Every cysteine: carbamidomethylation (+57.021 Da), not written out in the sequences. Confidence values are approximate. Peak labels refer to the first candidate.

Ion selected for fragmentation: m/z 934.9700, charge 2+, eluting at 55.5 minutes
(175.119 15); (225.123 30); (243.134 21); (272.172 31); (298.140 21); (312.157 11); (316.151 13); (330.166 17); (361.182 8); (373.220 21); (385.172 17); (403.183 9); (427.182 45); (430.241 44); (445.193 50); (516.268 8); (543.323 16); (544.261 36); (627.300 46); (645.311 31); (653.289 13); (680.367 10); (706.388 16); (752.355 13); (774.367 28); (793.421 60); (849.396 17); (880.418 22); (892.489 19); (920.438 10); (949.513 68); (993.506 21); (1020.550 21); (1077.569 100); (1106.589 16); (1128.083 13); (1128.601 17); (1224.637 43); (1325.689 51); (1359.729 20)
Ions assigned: 175.119 [y_1+]; 272.172 [y_2+]; 373.220 [y_3+]; 430.241 [y_4+]; 543.323 [y_5+]; 706.388 [y_6+]; 793.421 [y_7+]; 892.489 [y_8+]; 949.513 [y_9+]; 1020.550 [y_10+]; 1077.569 [y_11+]; 1224.637 [y_12+]; 1325.689 [y_13+]; 243.134 [b_2+]; 330.166 [b_3+]; 445.193 [b_4+]; 544.261 [b_5+]; 645.311 [b_6+]; 849.396 [b_8+]; 920.438 [b_9+]; 225.123 [b_2-H2O+]; 312.157 [b_3-H2O+]; 427.182 [b_4-H2O+]; 627.300 [b_6-H2O+]; 774.367 [b_7-H2O+]; 516.268 [a_5+]; 298.140 [internal ISD-H2O]; 316.151 [internal ISD]; 403.183 [internal SDVT]
Call: [Acetyl]-SISDVTFGAGVSYIGTPR (confidence 99%)
Monoisotopic mass: 1867.9316 Da | Intensity explained: 84% | Cleavages seen: 16 of 17 | From protein: Condensin-2 complex subunit D3 (NCAPD3, P42695) | Taxon: Homo sapiens | Observed mass: 1867.925 Da

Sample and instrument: Sample origin: Homo sapiens. Proteins were digested with trypsin. Fragmented by HCD.